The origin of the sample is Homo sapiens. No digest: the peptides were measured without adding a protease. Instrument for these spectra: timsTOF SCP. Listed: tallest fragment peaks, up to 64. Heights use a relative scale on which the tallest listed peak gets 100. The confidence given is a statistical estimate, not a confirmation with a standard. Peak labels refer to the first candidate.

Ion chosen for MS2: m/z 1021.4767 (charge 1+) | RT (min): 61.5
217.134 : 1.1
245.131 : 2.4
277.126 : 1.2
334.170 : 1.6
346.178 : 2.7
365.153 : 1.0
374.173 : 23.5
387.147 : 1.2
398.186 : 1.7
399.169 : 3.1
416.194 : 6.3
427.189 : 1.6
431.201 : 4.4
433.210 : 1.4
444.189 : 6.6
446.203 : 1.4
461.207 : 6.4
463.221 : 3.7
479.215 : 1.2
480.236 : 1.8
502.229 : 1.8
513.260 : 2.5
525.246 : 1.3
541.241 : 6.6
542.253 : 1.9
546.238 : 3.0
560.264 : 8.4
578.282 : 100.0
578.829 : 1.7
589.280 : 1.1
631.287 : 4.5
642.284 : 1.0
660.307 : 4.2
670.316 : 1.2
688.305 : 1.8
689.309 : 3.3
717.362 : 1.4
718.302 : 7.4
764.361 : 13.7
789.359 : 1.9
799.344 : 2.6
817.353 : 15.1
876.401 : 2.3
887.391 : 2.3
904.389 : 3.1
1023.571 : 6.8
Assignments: 578.282 = y5 | 764.361 = y6 | 444.189 = b4 | 541.241 = b5 | 688.305 = b6 | 817.353 = b7 | 904.389 = b8 | 463.221 = y4-H2O | 799.344 = b7-H2O | 416.194 = a4 | 660.307 = a6 | 789.359 = a7 | 876.401 = a8 | 217.134 = internal PF-CO | 245.131 = internal PF | 374.173 = internal PFE | 461.207 = internal PFES | 542.253 = b5 isotope
Sequence: GEAWPFESV
Conf.: 0.99
Mods: none; Calculated mass: 1020.4553 Da; Precursor mass error: +13.9 ppm; Intensity explained: 74%; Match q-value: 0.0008; From protein: Coiled-coil domain-containing protein 9 (CCDC9, Q9Y3X0); Location: 523-531